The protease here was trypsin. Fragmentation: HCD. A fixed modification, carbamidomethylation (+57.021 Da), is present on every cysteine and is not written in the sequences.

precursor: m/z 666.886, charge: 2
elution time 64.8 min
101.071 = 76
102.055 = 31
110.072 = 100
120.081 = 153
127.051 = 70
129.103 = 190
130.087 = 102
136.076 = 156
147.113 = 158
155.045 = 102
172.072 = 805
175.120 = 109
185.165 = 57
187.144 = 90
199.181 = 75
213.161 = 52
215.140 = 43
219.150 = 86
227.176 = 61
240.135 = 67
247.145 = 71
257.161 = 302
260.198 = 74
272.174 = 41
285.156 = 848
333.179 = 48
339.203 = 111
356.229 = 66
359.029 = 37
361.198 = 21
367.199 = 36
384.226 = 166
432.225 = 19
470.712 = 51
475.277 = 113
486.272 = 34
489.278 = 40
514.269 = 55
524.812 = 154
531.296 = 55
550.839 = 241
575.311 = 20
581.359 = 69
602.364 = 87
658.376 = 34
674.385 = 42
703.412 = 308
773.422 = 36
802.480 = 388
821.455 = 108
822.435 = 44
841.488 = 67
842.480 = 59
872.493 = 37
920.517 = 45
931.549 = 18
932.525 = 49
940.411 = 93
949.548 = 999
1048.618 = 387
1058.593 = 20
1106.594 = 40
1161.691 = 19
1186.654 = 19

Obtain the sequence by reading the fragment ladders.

The precursor ion (m/z 666.886, charge 2+) has a neutral mass of 1331.757 Da.

Start at 19.018 (water plus a proton) and follow the y series from the C-terminus:
y1 147.113: +128.095 = K
y? 333.179: +186.066 = a gap that may be W, or A + D, or E + G (this step gives no order)
y? 489.278: +156.099 = R
y? 602.364: +113.086 = L/I
y? 703.412: +101.048 = T
y? 802.480: +99.068 = V
y? 949.548: +147.068 = F
y? 1048.618: +99.070 = V
The last y ion falls 284.15 short of MH+, which corresponds to a gap that may be F + H, or Q + R (this step gives no order)

The b series is read from the N-terminus and starts from a proton (1.007):
b2 172.072: +171.065 = a gap that may be G + N (this step gives no order)
b3 285.156: +113.084 = L/I
b4 384.226: +99.070 = V
b5 531.296: +147.070 = F
b? 1186.654: +655.358 = a gap that this step does not resolve
From the end of the b ladder to the whole peptide (MH+, less water): 128.10 = K

Combined: [171.065]LVFVTLR[186.066]K. These steps give only the mass of each gap. Mass does not tell L from I, so L stands for either.

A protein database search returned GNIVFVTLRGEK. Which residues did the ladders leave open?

The gap of 171.065 is GN, calculated 171.064.
The gap of 186.066 is GE, calculated 186.064.
The whole peptide comes to 1331.756 Da, against 1331.757 measured.

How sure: 0.99
Peak labels: 102.06 E immonium, 120.08 F immonium, 129.10 y_1-H2O+, 130.09 y_1-NH3+, 147.11 y_1+, 155.05 b_2-NH3+, 172.07 b_2+, 185.17 internal-IV-CO, 187.14 internal-TL-CO, 213.16 internal-IV, 215.14 internal-TL, 219.15 internal-VF-CO, 247.15 internal-VF, 257.16 a_3+, 285.16 b_3+, 333.18 y_3+, 356.23 a_4+, 367.20 b_4-NH3+, 384.23 b_4+, 475.28 y_8++, 489.28 y_4+, 514.27 b_5-NH3+, 524.81 y_9++, 531.30 b_5+, 581.36 y_10++, 602.36 y_5+, 658.38 parent-NH3++, 703.41 y_6+, 802.48 y_7+, 932.53 y_8-NH3+, 949.55 y_8+, 1048.62 y_9+, 1186.65 b_11+